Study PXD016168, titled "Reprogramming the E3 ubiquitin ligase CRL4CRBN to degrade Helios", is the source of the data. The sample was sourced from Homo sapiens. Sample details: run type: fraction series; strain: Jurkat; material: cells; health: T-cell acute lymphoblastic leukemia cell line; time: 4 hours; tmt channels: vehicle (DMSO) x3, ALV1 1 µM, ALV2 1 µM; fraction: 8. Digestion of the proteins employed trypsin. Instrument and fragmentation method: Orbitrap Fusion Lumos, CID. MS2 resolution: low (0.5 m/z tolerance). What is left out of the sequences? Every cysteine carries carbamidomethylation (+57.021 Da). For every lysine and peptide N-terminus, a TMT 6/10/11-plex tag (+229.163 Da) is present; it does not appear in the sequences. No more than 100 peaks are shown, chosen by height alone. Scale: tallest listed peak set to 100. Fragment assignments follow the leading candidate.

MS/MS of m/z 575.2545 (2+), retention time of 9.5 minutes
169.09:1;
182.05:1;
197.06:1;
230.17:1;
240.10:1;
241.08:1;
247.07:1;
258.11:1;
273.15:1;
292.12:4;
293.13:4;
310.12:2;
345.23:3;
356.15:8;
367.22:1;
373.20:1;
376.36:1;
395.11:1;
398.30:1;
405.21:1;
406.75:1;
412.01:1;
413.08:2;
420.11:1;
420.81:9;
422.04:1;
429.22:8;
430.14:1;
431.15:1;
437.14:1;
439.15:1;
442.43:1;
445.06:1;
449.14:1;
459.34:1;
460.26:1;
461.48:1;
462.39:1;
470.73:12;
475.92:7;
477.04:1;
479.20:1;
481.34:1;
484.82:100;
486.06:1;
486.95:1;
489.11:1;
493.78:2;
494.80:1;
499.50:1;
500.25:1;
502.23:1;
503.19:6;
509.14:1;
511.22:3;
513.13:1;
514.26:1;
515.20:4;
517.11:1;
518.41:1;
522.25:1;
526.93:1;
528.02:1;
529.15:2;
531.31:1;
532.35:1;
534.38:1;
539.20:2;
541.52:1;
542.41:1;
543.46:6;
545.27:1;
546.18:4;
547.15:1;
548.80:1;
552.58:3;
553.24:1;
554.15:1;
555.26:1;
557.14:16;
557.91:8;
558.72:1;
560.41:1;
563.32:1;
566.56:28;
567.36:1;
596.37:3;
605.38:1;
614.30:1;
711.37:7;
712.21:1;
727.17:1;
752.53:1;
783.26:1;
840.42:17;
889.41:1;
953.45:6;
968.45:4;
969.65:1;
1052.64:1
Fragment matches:
b6++ 484.82
precursor-H2O++ 566.56
b5+ 840.42
b5++ 420.81
b4+ 711.37
y2-H2O+ 292.12
b6+ 968.45
b3+ 596.37
b4+ isotope 712.21
Peptide matches:
- HNDDEQY	0.99
Mods: only the fixed ones
Molecular formula: C45[13C]4H69N12[15N]O19
Monoisotopic mass: 1148.4937 Da
Precursor mass error: +0.6 ppm
Share of listed intensity explained: 52%
Cleavages seen: 4 of 6
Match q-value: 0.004
Measured neutral mass: 1148.494 Da
Stretches of unproven order: H1-D3